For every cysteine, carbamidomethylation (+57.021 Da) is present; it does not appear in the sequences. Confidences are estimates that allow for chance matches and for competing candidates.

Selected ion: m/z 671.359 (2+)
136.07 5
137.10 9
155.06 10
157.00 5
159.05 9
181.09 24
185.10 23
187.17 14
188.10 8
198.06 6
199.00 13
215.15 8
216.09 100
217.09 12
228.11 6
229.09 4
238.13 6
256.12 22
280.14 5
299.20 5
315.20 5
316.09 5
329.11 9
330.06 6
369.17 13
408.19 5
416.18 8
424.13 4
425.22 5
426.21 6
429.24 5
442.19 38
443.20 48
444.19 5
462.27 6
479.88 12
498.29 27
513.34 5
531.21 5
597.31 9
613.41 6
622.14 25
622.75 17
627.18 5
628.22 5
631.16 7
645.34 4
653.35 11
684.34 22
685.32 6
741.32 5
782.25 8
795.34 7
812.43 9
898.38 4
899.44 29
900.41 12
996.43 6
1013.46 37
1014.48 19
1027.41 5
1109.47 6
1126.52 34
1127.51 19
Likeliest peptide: SQLNSQSVEITK[+8.0142]
Match confidence: 99%
Not ruled out: n/a
Formula: C49[13C]6H96N14[15N]2O22; Monoisotopic mass: 1340.7027 Da; Cleavages seen: 10 of 11; Source protein: General vesicular transport factor p115 (USO1, O60763); Observed mass: 1340.703 Da; Order not shown by the fragments: S1-Q2
Peak assignments: 137.10 [y1-H2O+]; 155.06 [y1+]; 198.06 [b2-H2O+]; 199.00 [b2-NH3+]; 216.09 [b2+]; 238.13 [y2-H2O+]; 256.12 [y2+]; 329.11 [b3+]; 369.17 [y3+]; 425.22 [b4-H2O+]; 426.21 [b4-NH3+]; 443.20 [b4+]; 444.19 [b4+ M+1]; 498.29 [y4+]; 597.31 [y5+]; 684.34 [y6+]; 685.32 [y6+ M+1]; 795.34 [y7-NH3+]; 812.43 [y7+]; 899.44 [y8+]; 900.41 [y8+ M+1]; 996.43 [y9-NH3+]; 1013.46 [y9+]; 1014.48 [y9+ M+1]; 1109.47 [y10-NH3+]; 1126.52 [y10+]; 1127.51 [y10+ M+1]

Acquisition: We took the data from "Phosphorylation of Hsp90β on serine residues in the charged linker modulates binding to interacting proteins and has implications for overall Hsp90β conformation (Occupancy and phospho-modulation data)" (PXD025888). The sample material stems from Homo sapiens. Instrument = Orbitrap Fusion. Fragments were measured at unit resolution, so match them within 0.5 m/z.